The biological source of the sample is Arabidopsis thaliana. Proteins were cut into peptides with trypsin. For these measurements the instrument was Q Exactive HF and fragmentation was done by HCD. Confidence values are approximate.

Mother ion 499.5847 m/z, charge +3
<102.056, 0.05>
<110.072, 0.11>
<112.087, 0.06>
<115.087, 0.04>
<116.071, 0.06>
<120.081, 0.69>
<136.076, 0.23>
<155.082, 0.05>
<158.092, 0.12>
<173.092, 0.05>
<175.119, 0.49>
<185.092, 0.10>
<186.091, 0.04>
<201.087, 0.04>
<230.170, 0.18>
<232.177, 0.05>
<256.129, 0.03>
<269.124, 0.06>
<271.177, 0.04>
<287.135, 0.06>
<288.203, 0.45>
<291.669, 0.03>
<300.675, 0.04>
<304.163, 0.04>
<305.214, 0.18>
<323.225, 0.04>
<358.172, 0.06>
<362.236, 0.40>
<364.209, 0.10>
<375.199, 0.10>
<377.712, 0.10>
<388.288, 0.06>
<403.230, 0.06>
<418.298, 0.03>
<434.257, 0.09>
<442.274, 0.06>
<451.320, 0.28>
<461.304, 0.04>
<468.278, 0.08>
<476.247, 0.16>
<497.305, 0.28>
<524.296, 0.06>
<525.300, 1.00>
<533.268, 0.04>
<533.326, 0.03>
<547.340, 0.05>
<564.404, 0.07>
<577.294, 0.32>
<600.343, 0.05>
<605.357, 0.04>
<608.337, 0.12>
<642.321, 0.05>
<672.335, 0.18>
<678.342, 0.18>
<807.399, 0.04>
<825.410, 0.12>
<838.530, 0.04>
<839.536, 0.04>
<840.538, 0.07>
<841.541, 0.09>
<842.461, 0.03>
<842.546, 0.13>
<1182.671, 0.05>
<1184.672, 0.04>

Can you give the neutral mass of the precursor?
Take the m/z, subtract 1.00728, multiply what remains by 3, and you get 1495.732 Da.

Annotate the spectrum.
102.056: immonium E
112.087: immonium R-NH3
120.081: immonium F
136.076: immonium Y
155.082: internal-TA-H2O
158.092: y1-NH3+
173.092: internal-TA
175.119: y1+
201.087: internal-AE
287.135: y2-NH3+
304.163: y2+
305.214: tag ion
358.172: y3-NH3+
362.236: b1+
375.199: y3+
476.247: y4+
497.305: a2+
525.300: b2+
577.294: y5+
608.337: b3-CH4SO+
672.335: b3+
678.342: y6+
807.399: y7-H2O+
825.410: y7+

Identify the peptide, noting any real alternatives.
[TMTpro]-GYM[Oxidation]FTTTAER
Conf.: 99%